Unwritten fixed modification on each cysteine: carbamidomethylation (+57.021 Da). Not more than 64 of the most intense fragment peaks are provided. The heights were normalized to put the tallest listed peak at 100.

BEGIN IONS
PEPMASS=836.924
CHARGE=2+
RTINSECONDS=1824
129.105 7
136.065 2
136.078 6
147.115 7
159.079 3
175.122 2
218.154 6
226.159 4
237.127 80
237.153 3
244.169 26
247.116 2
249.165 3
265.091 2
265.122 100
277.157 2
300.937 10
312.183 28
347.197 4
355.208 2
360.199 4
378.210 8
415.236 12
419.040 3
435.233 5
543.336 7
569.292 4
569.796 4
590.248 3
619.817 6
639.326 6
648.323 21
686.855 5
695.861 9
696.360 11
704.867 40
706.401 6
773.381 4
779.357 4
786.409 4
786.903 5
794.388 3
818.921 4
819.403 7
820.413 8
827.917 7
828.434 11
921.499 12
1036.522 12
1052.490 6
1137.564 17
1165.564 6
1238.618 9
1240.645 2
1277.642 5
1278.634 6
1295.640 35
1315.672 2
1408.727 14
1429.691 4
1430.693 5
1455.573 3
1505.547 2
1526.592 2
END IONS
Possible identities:
  TYIGTTDTNYKGNPK, 99%
Modifications: none
Calculated monoisotopic mass: 1671.8104 Da
Explained intensity: 76%
Bond coverage: 11 of 14
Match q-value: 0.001
Order not shown by the fragments: T1-Y2, T8-N9, G12-N13
Fragment ions: y(1) at 147.12 | y(2) at 244.17 | y(4) at 415.24 | y(5) at 543.34 | y(6) at 706.40 | y(8) at 921.50 | y(9) at 1036.52 | y(10) at 1137.56 | y(10)++ at 569.29 | y(11) at 1238.62 | y(11)++ at 619.82 | y(12) at 1295.64 | y(12)++ at 648.32 | y(13) at 1408.73 | y(13)++ at 704.87 | b(2) at 265.12 | b(3) at 378.21 | b(4) at 435.23 | b(13) at 1429.69 | y(1)-H2O at 129.11 | y(2)-H2O at 226.16 | y(12)-H2O at 1277.64 | y(13)-H2O++ at 695.86 | y(13)-NH3++ at 696.36 | b(3)-H2O at 360.20 | a(2) at 237.13 | prec-H2O++ at 827.92 | int. GT at 159.08 | int. YI-CO at 249.17 | int. YI at 277.16 | immonium Y at 136.08 | y(10)++ iso1 at 569.80 | b(13) iso1 at 1430.69

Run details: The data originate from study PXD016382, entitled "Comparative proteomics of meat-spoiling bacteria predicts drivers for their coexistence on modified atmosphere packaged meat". The sample: material: bacterial cells; medium: meat simulation medium; time: exponential growth phase. The digesting enzyme was trypsin. How were the spectra acquired? On Q Exactive HF-X, using HCD.